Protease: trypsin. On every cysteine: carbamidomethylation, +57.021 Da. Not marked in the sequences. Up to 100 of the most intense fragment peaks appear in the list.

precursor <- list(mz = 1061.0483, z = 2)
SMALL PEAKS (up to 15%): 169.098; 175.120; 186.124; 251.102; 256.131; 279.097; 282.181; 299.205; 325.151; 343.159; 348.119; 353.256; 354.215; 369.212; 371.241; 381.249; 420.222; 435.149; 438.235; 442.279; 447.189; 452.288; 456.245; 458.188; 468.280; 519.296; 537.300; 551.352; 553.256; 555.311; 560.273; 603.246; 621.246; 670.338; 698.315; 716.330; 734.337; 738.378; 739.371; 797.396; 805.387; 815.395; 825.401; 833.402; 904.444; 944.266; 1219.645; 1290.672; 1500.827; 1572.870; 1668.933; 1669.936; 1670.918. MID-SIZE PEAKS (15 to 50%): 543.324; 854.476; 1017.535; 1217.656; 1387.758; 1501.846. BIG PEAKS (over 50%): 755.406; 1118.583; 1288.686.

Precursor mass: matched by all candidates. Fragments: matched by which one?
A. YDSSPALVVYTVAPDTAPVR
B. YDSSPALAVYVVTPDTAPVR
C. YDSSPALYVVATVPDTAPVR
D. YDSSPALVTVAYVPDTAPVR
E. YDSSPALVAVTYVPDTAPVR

The answer is YDSSPALVAVTYVPDTAPVR, option E. b and y ions with a match: 13 for A, 14 for B, 12 for C, 15 for D and 18 for E.

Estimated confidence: 99%
Ions assigned:
ion	m/z
int(PA)	169.098
y1	175.120
a2	251.102
int(SPA)	256.131
b2	279.097
int(PAL)	282.181
int(SSPA)	343.159
b3-H2O	348.119
y3-NH3	354.215
int(SPAL)	369.212
y3	371.241
int(PALV)	381.249
b4-H2O	435.149
y4	442.279
int(PALVA)	452.288
y5	543.324
int(PALVAV)	551.352
b6-H2O	603.246
b6	621.246
b7-H2O	716.330
b7	734.337
y7-NH3	738.378
y7	755.406
b8-H2O	815.395
b8	833.402
y8	854.476
b9	904.444
y9	1017.535
y10	1118.583
y11	1217.656
y12	1288.686
y13	1387.758
y14	1500.827
y16	1668.933